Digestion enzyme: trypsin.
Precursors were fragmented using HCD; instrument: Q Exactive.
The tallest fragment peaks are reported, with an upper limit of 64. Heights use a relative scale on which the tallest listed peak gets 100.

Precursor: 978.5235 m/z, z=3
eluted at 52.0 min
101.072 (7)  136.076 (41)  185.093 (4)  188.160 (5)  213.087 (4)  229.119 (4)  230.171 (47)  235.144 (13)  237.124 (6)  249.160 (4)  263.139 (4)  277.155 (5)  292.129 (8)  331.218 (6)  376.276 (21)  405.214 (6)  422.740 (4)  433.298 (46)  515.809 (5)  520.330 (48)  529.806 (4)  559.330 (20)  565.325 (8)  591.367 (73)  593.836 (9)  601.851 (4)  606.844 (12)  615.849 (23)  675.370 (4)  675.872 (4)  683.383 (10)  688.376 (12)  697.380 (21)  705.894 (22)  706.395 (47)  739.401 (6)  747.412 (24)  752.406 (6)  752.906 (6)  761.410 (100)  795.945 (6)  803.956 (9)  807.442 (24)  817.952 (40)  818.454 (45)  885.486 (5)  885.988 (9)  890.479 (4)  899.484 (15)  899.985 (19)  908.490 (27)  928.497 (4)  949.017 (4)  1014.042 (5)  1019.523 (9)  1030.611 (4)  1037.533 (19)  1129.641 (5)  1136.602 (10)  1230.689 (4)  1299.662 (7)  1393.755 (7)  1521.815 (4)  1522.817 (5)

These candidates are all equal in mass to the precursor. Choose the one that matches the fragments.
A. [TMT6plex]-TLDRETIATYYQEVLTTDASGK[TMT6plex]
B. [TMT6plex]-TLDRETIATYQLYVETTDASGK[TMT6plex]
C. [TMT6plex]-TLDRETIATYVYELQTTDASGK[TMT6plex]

Chosen: B ([TMT6plex]-TLDRETIATYQLYVETTDASGK[TMT6plex]). Number of matched b and y ions: 17 for A, 25 for B and 17 for C.

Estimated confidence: very strong, 99%
Assigned peaks:
immonium Q: 101.072
immonium Y: 136.076
internal-LD: 229.119
tag ion: 230.171
internal-YV-CO: 235.144
internal-LY-CO: 249.160
internal-YV: 263.139
internal-LY: 277.155
internal-YQ: 292.129
b1: 331.218
y1: 376.276
internal-YQL: 405.214
b5 2+: 422.740
y2: 433.298
y3: 520.330
b7 2+: 529.806
b3: 559.330
b8 2+: 565.325
y4: 591.367
b9-H2O 2+: 606.844
b9 2+: 615.849
b10 2+: 697.380
y5: 706.395
b11-H2O 2+: 752.406
b11-H2O 2+ M+1: 752.906
b11 2+: 761.410
y6: 807.442
b12 2+: 817.952
b12 2+ M+1: 818.454
y7-H2O: 890.479
b13 2+: 899.484
b13 2+ M+1: 899.985
y7: 908.490
b6-NH3: 928.497
b14 2+: 949.017
y8-H2O: 1019.523
y8: 1037.533
b8: 1129.641
y9: 1136.602
b9: 1230.689
y10: 1299.662
b10: 1393.755
b11: 1521.815
b11 M+1: 1522.817